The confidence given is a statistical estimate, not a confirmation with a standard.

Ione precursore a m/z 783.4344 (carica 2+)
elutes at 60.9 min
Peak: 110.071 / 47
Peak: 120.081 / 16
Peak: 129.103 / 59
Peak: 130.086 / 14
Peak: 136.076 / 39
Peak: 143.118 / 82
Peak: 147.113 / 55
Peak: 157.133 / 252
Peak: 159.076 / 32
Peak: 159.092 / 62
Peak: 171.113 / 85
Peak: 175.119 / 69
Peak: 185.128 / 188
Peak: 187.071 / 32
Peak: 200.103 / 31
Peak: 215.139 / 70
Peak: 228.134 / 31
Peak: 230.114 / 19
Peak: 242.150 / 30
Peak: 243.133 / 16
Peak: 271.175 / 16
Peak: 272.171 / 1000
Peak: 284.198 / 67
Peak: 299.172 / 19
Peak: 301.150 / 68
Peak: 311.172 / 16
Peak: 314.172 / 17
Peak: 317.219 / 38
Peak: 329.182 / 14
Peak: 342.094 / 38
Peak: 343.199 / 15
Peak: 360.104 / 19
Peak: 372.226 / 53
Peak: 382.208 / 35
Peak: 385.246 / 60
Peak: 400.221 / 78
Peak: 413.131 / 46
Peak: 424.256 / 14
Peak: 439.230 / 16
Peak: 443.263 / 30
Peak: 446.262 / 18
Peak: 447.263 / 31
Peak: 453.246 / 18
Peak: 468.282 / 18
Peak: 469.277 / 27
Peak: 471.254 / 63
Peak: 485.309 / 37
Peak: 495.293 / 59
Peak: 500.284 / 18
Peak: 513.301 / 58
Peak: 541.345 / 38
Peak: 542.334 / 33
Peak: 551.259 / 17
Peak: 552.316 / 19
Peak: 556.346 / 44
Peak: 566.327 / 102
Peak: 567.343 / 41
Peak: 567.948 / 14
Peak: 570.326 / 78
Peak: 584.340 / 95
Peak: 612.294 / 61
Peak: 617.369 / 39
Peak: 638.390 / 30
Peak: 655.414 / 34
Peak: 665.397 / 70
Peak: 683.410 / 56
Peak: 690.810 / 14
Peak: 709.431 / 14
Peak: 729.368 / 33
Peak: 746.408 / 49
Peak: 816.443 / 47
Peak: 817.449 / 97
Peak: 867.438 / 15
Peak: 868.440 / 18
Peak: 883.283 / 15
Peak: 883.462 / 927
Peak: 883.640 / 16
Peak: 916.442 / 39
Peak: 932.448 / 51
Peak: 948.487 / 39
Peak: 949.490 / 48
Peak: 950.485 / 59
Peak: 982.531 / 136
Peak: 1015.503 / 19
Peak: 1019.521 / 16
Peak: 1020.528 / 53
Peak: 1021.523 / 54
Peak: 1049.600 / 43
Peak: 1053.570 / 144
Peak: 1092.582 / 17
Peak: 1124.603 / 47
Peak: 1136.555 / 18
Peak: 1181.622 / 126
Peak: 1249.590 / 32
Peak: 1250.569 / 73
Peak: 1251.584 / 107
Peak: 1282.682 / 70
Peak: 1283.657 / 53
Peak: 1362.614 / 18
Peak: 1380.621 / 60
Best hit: GILTGAAVPGTQLDPR (confidence 0.99)
Modified residues: none | Formula: C68H116N20O22 | Mass error: -2.0 ppm | Explained intensity: 58% | Backbone bonds with an ion: 10 of 15 | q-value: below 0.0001 | From protein: Sarcosine oxidase, gamma subunit (Pden_0516, A1AZD4) | Position in protein: 157-172 | Neutral mass: 1564.854 Da | Order taken from the database: G1-I2, P9-Q12, L13-D14
Labelled peaks:
- 143.118: a2+
- 159.076: internal TG
- 171.113: b2+
- 175.119: y1+
- 200.103: internal GAA
- 215.139: internal LT
- 230.114: internal TQ
- 242.150: internal QL
- 272.171: y2+
- 284.198: b3+
- 299.172: internal GAAV
- 301.150: internal TGAA
- 343.199: internal TQL
- 385.246: b4+
- 400.221: internal GTQL
- 424.256: b5-H2O+
- 485.309: a6+
- 495.293: b6-H2O+
- 500.284: y4+
- 513.301: b6+
- 556.346: a7+
- 566.327: b7-H2O+
- 584.340: b7+
- 655.414: a8+
- 665.397: b8-H2O+
- 683.410: b8+
- 746.408: y15-NH3++
- 883.462: y8+
- 982.531: y9+
- 1053.570: y10+
- 1124.603: y11+
- 1181.622: y12+
- 1282.682: y13+

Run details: Organism: Paracoccus denitrificans SD1. The study asks which enzymes let Paracoccus denitrificans grow on the PET monomer ethylene glycol. Label-free whole-cell proteomics compared cells grown on ethylene glycol with cells grown on glyoxylate, and also profiled laboratory-evolved strains grown on ethylene glycol. Sample conditions: material: cells. Digestion was done with trypsin. The instrument was Orbitrap Exploris 480, and the fragmentation method was HCD.